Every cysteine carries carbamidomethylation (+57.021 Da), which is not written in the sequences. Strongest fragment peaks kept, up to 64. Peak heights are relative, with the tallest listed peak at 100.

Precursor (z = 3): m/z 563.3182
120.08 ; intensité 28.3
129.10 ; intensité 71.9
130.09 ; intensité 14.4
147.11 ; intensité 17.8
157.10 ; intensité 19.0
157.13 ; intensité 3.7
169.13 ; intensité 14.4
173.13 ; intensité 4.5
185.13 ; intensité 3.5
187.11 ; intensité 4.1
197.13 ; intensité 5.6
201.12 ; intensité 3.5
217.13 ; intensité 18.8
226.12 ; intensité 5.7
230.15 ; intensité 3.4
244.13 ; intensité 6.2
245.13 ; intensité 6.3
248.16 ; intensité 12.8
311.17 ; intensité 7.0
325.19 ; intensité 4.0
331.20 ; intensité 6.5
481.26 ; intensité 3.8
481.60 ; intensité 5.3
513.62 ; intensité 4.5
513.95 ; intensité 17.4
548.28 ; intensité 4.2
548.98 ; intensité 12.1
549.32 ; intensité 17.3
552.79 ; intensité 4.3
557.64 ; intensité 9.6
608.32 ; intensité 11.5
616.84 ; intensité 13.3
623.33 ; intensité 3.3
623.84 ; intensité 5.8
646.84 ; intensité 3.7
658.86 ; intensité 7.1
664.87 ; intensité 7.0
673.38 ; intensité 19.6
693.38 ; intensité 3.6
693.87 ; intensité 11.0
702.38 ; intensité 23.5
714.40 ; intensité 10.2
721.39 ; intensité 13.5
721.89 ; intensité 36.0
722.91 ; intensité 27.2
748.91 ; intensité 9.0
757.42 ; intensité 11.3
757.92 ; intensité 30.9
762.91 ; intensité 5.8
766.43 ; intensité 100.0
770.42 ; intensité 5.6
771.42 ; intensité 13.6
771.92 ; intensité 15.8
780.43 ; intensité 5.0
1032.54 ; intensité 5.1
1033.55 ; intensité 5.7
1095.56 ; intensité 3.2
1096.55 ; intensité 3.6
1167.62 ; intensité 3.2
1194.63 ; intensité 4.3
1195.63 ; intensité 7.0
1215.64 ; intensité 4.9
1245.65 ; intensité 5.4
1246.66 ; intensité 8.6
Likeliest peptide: [+43.0058]-LSVLPVRRGYWGNK (prob. 40%); something unlisted (prob. 60%)
Precursor neutral mass: 1686.933 Da
Assignments:
120.08 ; intensité 28.3 unassigned
129.10 ; intensité 71.9 a_1
130.09 ; intensité 14.4 y_1-NH3
147.11 ; intensité 17.8 y_1
157.10 ; intensité 19.0 b_1
157.13 ; intensité 3.7 unassigned
169.13 ; intensité 14.4 int(PV-CO)
173.13 ; intensité 4.5 unassigned
185.13 ; intensité 3.5 unassigned
187.11 ; intensité 4.1 int(SV)
197.13 ; intensité 5.6 int(PV)
201.12 ; intensité 3.5 unassigned
217.13 ; intensité 18.8 unassigned
226.12 ; intensité 5.7 b_2-H2O
230.15 ; intensité 3.4 unassigned
244.13 ; intensité 6.2 b_2
245.13 ; intensité 6.3 unassigned
248.16 ; intensité 12.8 unassigned
311.17 ; intensité 7.0 unassigned
325.19 ; intensité 4.0 b_3-H2O
331.20 ; intensité 6.5 unassigned
481.26 ; intensité 3.8 unassigned
481.60 ; intensité 5.3 unassigned
513.62 ; intensité 4.5 unassigned
513.95 ; intensité 17.4 unassigned
548.28 ; intensité 4.2 unassigned
548.98 ; intensité 12.1 unassigned
549.32 ; intensité 17.3 unassigned
552.79 ; intensité 4.3 unassigned
557.64 ; intensité 9.6 p-NH3+++
608.32 ; intensité 11.5 y_10-NH3++
616.84 ; intensité 13.3 y_10++
623.33 ; intensité 3.3 unassigned
623.84 ; intensité 5.8 unassigned
646.84 ; intensité 3.7 unassigned
658.86 ; intensité 7.1 unassigned
664.87 ; intensité 7.0 y_11-NH3++
673.38 ; intensité 19.6 y_11++
693.38 ; intensité 3.6 unassigned
693.87 ; intensité 11.0 unassigned
702.38 ; intensité 23.5 unassigned
714.40 ; intensité 10.2 b_12++
721.39 ; intensité 13.5 unassigned
721.89 ; intensité 36.0 unassigned
722.91 ; intensité 27.2 y_12++
748.91 ; intensité 9.0 unassigned
757.42 ; intensité 11.3 y_13-H2O++
757.92 ; intensité 30.9 y_13-NH3++
762.91 ; intensité 5.8 b_13-NH3++
766.43 ; intensité 100.0 y_13++
770.42 ; intensité 5.6 unassigned
771.42 ; intensité 13.6 b_13++
771.92 ; intensité 15.8 b_13++ isotope
780.43 ; intensité 5.0 unassigned
1032.54 ; intensité 5.1 unassigned
1033.55 ; intensité 5.7 unassigned
1095.56 ; intensité 3.2 unassigned
1096.55 ; intensité 3.6 unassigned
1167.62 ; intensité 3.2 unassigned
1194.63 ; intensité 4.3 unassigned
1195.63 ; intensité 7.0 unassigned
1215.64 ; intensité 4.9 y_10-NH3
1245.65 ; intensité 5.4 unassigned
1246.66 ; intensité 8.6 unassigned

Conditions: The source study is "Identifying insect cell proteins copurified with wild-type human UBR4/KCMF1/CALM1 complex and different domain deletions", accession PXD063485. The sample originates from Trichoplusia ni. For digestion, trypsin was used. Fragmentation: HCD; instrument: Orbitrap Exploris 480.